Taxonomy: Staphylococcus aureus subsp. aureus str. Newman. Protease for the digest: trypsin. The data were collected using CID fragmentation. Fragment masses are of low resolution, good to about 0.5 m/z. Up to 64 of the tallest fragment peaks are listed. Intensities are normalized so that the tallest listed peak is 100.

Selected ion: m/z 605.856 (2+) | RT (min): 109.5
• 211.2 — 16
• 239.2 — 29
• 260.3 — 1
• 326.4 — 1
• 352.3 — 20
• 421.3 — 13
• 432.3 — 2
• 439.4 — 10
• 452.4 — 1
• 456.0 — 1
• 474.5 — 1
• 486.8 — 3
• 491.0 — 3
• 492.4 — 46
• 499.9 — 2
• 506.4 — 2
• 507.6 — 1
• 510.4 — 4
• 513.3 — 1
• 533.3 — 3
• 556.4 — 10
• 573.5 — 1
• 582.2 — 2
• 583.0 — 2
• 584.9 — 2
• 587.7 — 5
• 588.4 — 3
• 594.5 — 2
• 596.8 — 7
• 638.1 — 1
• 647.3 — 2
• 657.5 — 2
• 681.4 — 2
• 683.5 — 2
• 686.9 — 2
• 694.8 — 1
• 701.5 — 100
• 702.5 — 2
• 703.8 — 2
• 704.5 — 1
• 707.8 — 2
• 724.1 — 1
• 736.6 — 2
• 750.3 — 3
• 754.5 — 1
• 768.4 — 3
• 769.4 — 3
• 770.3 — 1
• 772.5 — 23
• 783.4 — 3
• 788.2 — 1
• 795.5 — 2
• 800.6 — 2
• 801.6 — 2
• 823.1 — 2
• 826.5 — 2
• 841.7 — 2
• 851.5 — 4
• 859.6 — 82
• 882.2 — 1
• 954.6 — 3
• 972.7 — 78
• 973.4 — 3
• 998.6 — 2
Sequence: [+26.0157]-VLISAPATGDLK
Assignment confidence: toss-up
Runners-up: none close
Observed mass: 1209.697 Da
Fragment assignments: 211.2 a2; 239.2 b2; 352.3 b3; 421.3 b4-H2O; 439.4 b4; 486.8 y10^2; 492.4 b5-H2O; 510.4 b5; 533.3 y5; 596.8 precursor-H2O^2; 701.5 y7; 702.5 y7 M+1; 772.5 y8; 859.6 y9; 954.6 y10-H2O; 972.7 y10